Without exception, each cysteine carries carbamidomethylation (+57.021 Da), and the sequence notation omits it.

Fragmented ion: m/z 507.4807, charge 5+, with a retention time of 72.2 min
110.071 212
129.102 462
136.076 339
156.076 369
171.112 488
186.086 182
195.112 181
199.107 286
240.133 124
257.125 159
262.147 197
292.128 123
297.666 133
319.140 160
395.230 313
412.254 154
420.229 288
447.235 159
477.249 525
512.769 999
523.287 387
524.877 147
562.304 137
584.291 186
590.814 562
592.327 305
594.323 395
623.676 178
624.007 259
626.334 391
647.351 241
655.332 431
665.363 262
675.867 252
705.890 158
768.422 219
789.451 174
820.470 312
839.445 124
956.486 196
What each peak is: 110.071: immonium H, 136.076: immonium Y, 156.076: y(1), 171.112: a(2), 186.086: int AN, 195.112: int PP, 199.107: b(2), 257.125: int ANA, 292.128: int YQ, 319.140: y(2), 395.230: b(4), 420.229: y(7)^2, 447.235: y(3), 477.249: y(8)^2, 512.769: y(9)^2, 523.287: b(5), 562.304: y(10)^2, 584.291: y(4), 590.814: y(11)^2, 592.327: b(11)^2, 594.323: b(6), 623.676: y(17)^3, 624.007: y(17)^3+i, 626.334: y(12)^2, 647.351: y(18)^3, 655.332: y(5), 665.363: b(7), 675.867: y(13)^2, 705.890: b(14)^2, 768.422: y(6), 789.451: y(15)^2, 839.445: y(7), 956.486: b(9)
Sequence: TPPVQAAYQKVVAGVANALAHKYH (prob. 98%)
Theoretical neutral mass: 2532.3601 Da
Intensity explained: 86%
Organism: Homo sapiens
Neutral mass: 2532.367 Da
Order taken from the database: T1-P2, P3-V4, Y8-Q9, K10-V11

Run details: The sample was taken from Homo sapiens. Fragmented by HCD.